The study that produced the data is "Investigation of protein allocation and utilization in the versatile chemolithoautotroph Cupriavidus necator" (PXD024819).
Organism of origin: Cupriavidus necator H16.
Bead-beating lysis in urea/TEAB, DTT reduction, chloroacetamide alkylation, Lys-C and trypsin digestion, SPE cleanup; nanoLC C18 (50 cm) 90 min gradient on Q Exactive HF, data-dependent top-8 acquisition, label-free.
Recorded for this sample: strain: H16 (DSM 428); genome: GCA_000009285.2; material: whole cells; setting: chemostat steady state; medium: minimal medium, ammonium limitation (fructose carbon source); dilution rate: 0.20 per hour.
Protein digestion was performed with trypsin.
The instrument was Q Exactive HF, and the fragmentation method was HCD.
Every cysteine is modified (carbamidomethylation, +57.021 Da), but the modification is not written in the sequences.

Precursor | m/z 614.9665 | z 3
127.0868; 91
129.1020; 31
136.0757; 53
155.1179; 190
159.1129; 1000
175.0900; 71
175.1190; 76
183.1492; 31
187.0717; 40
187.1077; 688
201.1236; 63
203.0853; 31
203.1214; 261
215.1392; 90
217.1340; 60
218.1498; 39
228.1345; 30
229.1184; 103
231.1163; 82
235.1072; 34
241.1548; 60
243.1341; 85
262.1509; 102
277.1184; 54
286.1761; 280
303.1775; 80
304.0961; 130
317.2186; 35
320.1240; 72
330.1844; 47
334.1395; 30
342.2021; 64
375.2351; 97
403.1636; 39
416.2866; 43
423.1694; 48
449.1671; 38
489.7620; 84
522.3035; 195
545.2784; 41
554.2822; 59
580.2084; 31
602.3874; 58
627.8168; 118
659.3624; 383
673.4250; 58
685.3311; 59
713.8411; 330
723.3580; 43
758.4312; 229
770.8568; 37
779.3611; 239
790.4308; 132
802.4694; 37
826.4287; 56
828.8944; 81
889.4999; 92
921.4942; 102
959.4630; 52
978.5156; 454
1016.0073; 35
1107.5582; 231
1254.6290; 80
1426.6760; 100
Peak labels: {"y1": 175.1190, "y2": 262.1509, "y3": 375.2351, "y4": 522.3035, "y5": 659.3624, "y5++": 330.1844, "y6": 758.4312, "y7": 921.4942, "y8": 978.5156, "y8++": 489.7620, "y9": 1107.5582, "y9++": 554.2822, "y10": 1254.6290, "y10++": 627.8168, "y11++": 685.3311, "y12": 1426.6760, "y12++": 713.8411, "y13++": 779.3611, "y14++": 828.8944, "b2": 187.1077, "b3": 286.1761, "y9-H2O++": 545.2784, "a2": 159.1129, "EG internal": 187.0717, "LS internal": 201.1236, "VM-CO internal": 203.1214, "VM internal": 231.1163, "FE internal": 277.1184, "MGD internal": 304.0961, "GDF internal": 320.1240, "FEG internal": 334.1395, "VMGD internal": 403.1636, "GDFE internal": 449.1671, "immonium Y": 136.0757}
Match: SVVMGDFEGYVHFLSR
Probability: 0.99
Modifications: none
Chemical formula: C84H123N21O24S
Theoretical neutral mass: 1841.8771 Da
Precursor mass error: +0.3 ppm
Matched intensity: 76%
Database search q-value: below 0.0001
From protein: Outer membrane protein assembly factor BamB (bamB, Q0K965)
Position in protein: 334-349
Measured neutral mass: 1841.878 Da
Likely also present: AMEEPLRQIVLNAGEEASVVVAK, 4+, precursor 614.08. Ions: b2 203.0853, y2 218.1498, y3 317.2186, y4 416.2866, y6 602.3874, y7 673.4250, y8 802.4694